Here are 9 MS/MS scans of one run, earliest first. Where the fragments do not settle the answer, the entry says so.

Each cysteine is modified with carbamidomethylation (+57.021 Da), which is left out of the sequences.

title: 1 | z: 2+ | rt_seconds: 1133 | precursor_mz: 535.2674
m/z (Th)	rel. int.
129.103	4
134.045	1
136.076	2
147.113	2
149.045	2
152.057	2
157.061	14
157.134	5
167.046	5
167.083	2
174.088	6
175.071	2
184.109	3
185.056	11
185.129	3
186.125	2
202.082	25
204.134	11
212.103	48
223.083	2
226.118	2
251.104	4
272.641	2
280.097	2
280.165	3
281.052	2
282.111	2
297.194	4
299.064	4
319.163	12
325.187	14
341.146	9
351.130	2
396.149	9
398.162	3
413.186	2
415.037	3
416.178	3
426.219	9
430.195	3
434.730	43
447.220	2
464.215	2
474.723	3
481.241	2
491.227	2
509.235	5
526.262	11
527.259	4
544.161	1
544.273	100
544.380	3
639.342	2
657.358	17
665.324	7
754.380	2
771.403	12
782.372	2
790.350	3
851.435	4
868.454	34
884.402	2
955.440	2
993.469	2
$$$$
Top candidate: SNPNIPQDGK (confident)
Fragment matches:
147.11  y_1
204.13  y_2
319.16  y_3
447.22  y_4
544.27  y_5
272.64  y_5++
657.36  y_6
771.40  y_7
868.45  y_8
434.73  y_8++
202.08  b_2
526.26  b_5
129.10  y_1-H2O
186.13  y_2-H2O
430.20  y_4-NH3
639.34  y_6-H2O
754.38  y_7-NH3
851.44  y_8-NH3
426.22  y_8-NH3++
185.06  b_2-NH3
282.11  b_3-NH3
396.15  b_4-NH3
509.24  b_5-NH3
174.09  a_2
184.11  internal NP-CO
212.10  internal NP
226.12  internal PQ
325.19  internal PNI
341.15  internal PQD
665.32  internal PNIPQD

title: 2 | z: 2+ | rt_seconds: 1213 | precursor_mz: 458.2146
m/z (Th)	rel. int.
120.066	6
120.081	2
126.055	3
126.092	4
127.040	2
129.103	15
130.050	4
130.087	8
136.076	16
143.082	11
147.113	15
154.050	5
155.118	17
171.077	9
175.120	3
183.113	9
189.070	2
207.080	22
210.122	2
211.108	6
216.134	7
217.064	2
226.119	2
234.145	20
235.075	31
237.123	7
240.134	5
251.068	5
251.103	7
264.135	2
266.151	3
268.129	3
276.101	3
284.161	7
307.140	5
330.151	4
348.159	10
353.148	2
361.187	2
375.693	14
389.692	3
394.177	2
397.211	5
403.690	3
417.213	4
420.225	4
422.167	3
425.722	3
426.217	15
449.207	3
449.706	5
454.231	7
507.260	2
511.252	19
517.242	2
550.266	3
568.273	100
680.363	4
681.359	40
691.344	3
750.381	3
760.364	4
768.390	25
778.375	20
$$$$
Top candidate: M[+15.9949]SLGGGYSK (confident)
Fragment matches:
147.11  y_1
234.15  y_2
397.21  y_3
454.23  y_4
511.25  y_5
568.27  y_6
681.36  y_7
768.39  y_8
235.08  b_2
348.16  b_3
129.10  y_1-H2O
130.09  y_1-NH3
216.13  y_2-H2O
550.27  y_6-H2O
750.38  y_8-H2O
375.69  y_8-H2O++
171.08  b_2-CH4SO
217.06  b_2-H2O
284.16  b_3-CH4SO
330.15  b_3-H2O
207.08  a_2
426.22  precursor-CH4SO++
449.21  precursor-H2O++
449.71  precursor-NH3++
251.10  internal YS
136.08  immonium Y

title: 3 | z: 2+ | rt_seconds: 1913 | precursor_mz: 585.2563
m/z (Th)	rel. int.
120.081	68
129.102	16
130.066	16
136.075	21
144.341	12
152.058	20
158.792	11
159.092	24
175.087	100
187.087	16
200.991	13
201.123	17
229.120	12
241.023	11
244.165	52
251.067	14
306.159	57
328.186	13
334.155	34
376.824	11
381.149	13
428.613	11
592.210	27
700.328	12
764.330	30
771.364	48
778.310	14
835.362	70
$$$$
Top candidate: FWAGSM[+15.9949]NDPK with an M+1 precursor (tentative)
Fragment matches:
244.17  y_2
764.33  y_7
835.36  y_8
334.16  b_2
129.10  y_1-H2O
700.33  y_7-CH4SO
771.36  y_8-CH4SO
306.16  a_2
120.08  immonium F
159.09  immonium W

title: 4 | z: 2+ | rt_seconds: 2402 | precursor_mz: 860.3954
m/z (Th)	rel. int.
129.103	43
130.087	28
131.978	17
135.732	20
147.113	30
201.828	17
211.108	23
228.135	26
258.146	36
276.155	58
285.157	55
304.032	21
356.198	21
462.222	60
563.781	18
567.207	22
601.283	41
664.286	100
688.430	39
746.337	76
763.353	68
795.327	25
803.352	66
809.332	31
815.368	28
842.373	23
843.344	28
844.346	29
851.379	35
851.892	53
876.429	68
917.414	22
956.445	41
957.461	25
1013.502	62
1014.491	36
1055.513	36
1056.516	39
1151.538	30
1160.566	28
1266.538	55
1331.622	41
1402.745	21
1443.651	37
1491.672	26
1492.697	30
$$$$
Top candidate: INCGNFHLVSDGEEK with an M+1 precursor (confident)
Fragment matches:
147.11  y_1
276.16  y_2
462.22  y_4
664.29  y_6
763.35  y_7
876.43  y_8
1013.50  y_9
1160.57  y_10
1331.62  y_12
1491.67  y_13
746.34  y_13++
803.35  y_14++
228.14  b_2
843.34  b_7
956.45  b_8
1055.51  b_9
1443.65  b_13
129.10  y_1-H2O
130.09  y_1-NH3
258.15  y_2-H2O
211.11  b_2-NH3
815.37  a_7
851.38  precursor-NH3++
844.35  b_7 iso1
1056.52  b_9 iso1

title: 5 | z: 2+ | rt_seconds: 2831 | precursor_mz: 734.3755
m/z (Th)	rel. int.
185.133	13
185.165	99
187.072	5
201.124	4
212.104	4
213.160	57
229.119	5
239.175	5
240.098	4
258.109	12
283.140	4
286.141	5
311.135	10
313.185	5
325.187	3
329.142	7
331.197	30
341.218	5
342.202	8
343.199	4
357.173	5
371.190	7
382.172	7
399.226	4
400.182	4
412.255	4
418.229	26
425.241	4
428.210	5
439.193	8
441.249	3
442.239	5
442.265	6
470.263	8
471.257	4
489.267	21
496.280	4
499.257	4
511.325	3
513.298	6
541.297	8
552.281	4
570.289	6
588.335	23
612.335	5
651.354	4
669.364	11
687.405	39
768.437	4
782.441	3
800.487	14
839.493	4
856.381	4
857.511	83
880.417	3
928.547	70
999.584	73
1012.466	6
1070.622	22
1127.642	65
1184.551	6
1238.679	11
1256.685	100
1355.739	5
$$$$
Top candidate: IAVTAGVGSDHVDLN (tentative)
Fragment matches:
400.18  y_7++
856.38  y_8
1012.47  y_10
1184.55  y_12
513.30  b_6
229.12  y_2-NH3

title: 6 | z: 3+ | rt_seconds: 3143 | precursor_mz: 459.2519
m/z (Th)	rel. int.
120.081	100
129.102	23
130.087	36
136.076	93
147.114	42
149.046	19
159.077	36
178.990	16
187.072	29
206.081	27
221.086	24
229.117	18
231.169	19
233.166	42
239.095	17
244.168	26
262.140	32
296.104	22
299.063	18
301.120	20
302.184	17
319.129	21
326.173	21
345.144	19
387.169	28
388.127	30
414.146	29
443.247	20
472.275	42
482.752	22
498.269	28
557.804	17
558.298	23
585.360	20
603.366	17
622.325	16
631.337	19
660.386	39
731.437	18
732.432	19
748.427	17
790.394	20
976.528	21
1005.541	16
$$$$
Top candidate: LFTQHYLPLDK with an M+1 precursor (confident)
Fragment matches:
147.11  y_1
262.14  y_2
472.28  y_4
585.36  y_5
748.43  y_6
443.25  y_7++
557.80  y_9++
631.34  y_10++
790.39  b_6
129.10  y_1-H2O
130.09  y_1-NH3
498.27  y_8-H2O++
622.33  y_10-H2O++
233.17  a_2
229.12  internal LD
326.17  internal PLD
120.08  immonium F
136.08  immonium Y

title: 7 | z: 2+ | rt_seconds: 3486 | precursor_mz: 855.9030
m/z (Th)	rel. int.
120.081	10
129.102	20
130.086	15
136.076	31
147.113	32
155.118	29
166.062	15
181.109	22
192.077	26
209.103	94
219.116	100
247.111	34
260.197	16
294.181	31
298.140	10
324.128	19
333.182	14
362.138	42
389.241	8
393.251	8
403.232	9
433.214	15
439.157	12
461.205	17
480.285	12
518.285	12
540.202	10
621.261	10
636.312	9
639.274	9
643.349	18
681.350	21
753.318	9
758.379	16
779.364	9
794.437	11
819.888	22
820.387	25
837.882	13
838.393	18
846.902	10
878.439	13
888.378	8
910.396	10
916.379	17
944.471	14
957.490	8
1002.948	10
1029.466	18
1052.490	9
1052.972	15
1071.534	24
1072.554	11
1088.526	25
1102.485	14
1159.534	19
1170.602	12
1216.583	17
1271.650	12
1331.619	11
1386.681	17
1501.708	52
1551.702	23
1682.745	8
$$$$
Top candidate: AHDDTVNYLYEELK with an M+1 precursor (confident)
Fragment matches:
147.11  y_1
260.20  y_2
389.24  y_3
518.29  y_4
681.35  y_5
794.44  y_6
957.49  y_7
1071.53  y_8
1170.60  y_9
1271.65  y_10
1386.68  y_11
1501.71  y_12
819.89  y_13++
209.10  b_2
324.13  b_3
439.16  b_4
540.20  b_5
639.27  b_6
753.32  b_7
916.38  b_8
1029.47  b_9
129.10  y_1-H2O
130.09  y_1-NH3
621.26  b_6-H2O
181.11  a_2
846.90  precursor-NH3++
136.08  immonium Y
820.39  y_13++ iso1

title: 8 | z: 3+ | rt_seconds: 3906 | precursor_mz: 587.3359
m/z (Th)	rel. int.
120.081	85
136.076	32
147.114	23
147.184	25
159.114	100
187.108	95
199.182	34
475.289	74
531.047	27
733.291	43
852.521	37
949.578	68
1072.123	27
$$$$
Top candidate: SVIIDPANPPEVAPVLK with an M+1 precursor (leaning) or SVIIDPAN[+0.9840]PPEVAPVLK (doubtful)
Fragment matches (best match):
147.11  y_1
852.52  y_8
949.58  y_9
475.29  y_9++
187.11  b_2
159.11  a_2

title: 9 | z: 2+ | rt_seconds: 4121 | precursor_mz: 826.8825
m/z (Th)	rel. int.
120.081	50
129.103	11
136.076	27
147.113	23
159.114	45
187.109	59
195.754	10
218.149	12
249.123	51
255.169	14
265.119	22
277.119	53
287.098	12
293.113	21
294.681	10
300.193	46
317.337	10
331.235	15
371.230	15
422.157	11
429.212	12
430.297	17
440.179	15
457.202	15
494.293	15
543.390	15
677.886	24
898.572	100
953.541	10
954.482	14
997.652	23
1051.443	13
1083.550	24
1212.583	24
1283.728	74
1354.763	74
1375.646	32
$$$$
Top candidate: FEYEEEPFSFTVK with an M+1 precursor (confident)
Fragment matches:
147.11  y_1
494.29  y_4
954.48  y_8
1083.55  y_9
1212.58  y_10
1375.65  y_11
277.12  b_2
440.18  b_3
129.10  y_1-H2O
249.12  a_2
422.16  internal EYE
120.08  immonium F
136.08  immonium Y

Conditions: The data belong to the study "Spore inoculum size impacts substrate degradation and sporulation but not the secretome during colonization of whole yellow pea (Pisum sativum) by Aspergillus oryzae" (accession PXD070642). Species listed for the study: Lathyrus oleraceus and Aspergillus oryzae RIB40. The peptides come from proteins digested with trypsin. Acquired on Orbitrap Exploris 480.